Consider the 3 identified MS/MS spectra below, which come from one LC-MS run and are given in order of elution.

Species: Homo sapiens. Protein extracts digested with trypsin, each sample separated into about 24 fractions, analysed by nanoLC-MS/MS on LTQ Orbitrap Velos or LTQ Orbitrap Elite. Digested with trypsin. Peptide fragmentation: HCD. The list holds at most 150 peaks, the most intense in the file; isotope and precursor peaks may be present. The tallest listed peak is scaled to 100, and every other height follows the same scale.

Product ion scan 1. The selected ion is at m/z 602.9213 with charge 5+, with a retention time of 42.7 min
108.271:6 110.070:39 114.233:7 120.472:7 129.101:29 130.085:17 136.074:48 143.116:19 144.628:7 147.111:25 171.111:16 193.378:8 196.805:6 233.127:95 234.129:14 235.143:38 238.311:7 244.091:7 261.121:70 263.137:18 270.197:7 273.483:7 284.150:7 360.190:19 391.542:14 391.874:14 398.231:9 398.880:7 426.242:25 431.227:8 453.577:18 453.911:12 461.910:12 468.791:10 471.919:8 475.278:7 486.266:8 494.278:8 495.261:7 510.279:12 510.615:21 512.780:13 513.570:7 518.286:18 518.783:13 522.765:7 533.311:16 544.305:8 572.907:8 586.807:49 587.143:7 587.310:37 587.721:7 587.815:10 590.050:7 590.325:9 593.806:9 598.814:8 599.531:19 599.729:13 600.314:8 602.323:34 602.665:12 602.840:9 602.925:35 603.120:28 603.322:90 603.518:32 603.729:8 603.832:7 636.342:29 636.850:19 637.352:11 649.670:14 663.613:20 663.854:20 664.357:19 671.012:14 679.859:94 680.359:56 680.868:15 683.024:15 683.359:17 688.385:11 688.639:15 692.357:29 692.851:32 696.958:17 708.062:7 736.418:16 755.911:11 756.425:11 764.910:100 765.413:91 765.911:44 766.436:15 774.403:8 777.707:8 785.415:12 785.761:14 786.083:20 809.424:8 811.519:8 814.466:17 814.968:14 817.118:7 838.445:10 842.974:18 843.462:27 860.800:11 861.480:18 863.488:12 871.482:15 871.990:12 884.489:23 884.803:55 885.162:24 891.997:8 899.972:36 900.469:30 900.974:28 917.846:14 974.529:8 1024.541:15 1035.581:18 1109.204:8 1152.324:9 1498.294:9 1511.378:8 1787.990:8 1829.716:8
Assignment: PYVALIHGITM(ox)GGGVGLSVHGQFRVATEK
Confidence in the match: very high, 99%
Taxon: Homo sapiens
Order not fixed by the main ion series: P1-Y2, H7-G8, G21-F23, R24-E28
Assignments:
imm(H) 110.070
y(1)-H2O 129.101
y(1)-NH3 130.085
imm(Y) 136.074
internal VA-CO 143.116
y(1) 147.111
internal VA 171.111
a(2) 233.127
a(2) isotope 234.129
y(6)^3 235.143
b(2) 261.121
internal YV 263.137
b(3) 360.190
y(10)^3 391.542
y(10)^3 isotope 391.874
b(8)^2 426.242
b(4) 431.227
y(12)^3 453.577
y(12)^3 isotope 453.911
y(14)^3 510.279
y(14)^3 isotope 510.615
y(9)^2 518.286
y(9)^2 isotope 518.783
b(10)^2 533.311
b(5) 544.305
y(10)^2 586.807
y(10)^2 isotope 587.310
y(10)^2 2nd isotope 587.815
p-NH3^5 599.531
p-NH3^5 isotope 599.729
y(18)^3 600.314
p^5 602.925
p^5 isotope 603.120
p^5 2nd isotope 603.322
p^5 3rd isotope 603.518
y(11)^2 636.342
b(13)^2 663.854
b(13)^2 isotope 664.357
y(12)^2 679.859
y(12)^2 isotope 680.359
y(20)^3 683.024
y(20)^3 isotope 683.359
b(14)^2 692.357
y(13)^2 736.418
y(14)-H2O^2 755.911
y(14)^2 764.910
y(14)^2 isotope 765.413
y(14)^2 2nd isotope 765.911
y(23)^3 785.415
y(16)^2 842.974
y(25)^3 860.800
y(17)^2 871.482
y(17)^2 isotope 871.990
y(26)^3 884.489
y(18)^2 899.972
y(18)^2 isotope 900.469
y(18)^2 2nd isotope 900.974

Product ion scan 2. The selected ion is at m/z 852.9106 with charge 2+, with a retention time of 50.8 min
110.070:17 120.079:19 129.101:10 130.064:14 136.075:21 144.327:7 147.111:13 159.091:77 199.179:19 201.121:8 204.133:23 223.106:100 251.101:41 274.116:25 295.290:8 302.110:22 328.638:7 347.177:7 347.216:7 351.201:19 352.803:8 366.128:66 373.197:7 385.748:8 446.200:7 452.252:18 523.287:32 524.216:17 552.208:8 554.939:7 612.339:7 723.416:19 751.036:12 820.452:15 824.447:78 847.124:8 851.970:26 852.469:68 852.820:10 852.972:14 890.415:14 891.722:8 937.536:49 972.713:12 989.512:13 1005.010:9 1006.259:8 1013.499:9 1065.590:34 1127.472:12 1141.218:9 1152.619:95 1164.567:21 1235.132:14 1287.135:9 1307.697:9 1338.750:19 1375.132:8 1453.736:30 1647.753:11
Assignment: SYDWSQITTVATFGK with an M+1 precursor
Confidence in the match: high, 90%
Taxon: Homo sapiens
Order not fixed by the main ion series: S1-Y2, T9-V10
Assignments:
imm(F) 120.079
y(1)-H2O 129.101
imm(Y) 136.075
y(1) 147.111
imm(W) 159.091
internal TV 201.121
y(2) 204.133
a(2) 223.106
b(2) 251.101
internal WS 274.116
internal DW 302.110
y(3) 351.201
b(3) 366.128
y(4) 452.252
y(5) 523.287
a(4) 524.216
b(4) 552.208
y(7) 723.416
y(8) 824.447
y(9) 937.536
y(10) 1065.590
y(11) 1152.619
y(13) 1453.736

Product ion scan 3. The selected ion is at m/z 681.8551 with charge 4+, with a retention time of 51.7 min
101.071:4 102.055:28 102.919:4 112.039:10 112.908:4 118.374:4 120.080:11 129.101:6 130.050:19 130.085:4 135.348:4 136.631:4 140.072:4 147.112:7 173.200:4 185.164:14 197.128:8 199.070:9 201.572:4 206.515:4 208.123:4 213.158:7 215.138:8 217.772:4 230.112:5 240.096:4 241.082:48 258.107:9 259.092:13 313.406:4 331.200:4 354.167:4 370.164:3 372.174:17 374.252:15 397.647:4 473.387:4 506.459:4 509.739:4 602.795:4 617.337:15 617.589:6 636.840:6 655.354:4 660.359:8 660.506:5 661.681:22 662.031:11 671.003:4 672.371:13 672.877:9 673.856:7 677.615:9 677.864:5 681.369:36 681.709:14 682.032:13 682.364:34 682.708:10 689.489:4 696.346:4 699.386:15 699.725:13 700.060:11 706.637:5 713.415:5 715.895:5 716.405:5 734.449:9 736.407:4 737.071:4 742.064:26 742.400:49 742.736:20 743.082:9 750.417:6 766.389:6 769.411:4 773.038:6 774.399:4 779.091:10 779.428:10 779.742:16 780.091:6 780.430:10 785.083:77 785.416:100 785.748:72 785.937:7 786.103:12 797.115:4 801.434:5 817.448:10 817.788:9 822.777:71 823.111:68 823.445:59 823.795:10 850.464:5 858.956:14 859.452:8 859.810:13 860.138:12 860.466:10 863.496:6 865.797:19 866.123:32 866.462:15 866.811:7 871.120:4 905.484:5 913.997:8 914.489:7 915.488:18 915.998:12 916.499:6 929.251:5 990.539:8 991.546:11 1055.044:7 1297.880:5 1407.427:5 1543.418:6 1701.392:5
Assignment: (ac)-SELEQLRQEAEQLRNQIQDARK
Confidence in the match: high, 90%
Taxon: Homo sapiens
Order not fixed by the main ion series: R7-I17, Q18-D19, A20-R21
Assignments:
imm(Q) 101.071
a(1) 102.055
y(1)-H2O 129.101
b(1) 130.050
y(1)-NH3 130.085
y(1) 147.112
internal EQ-CO 230.112
internal EQ-H2O 240.096
b(2)-H2O 241.082
internal EQ 258.107
b(2) 259.092
b(3)-H2O 354.167
b(3) 372.174
y(3) 374.252
y(5) 617.337
y(16)^3 661.681
y(17)^3 699.386
y(17)^3 isotope 699.725
y(17)^3 2nd isotope 700.060
y(18)^3 742.064
y(18)^3 isotope 742.400
y(18)^3 2nd isotope 742.736
y(19)^3 785.083
y(19)^3 isotope 785.416
y(19)^3 2nd isotope 785.748
y(20)^3 822.777
y(20)^3 isotope 823.111
y(20)^3 2nd isotope 823.445
y(21)^3 865.797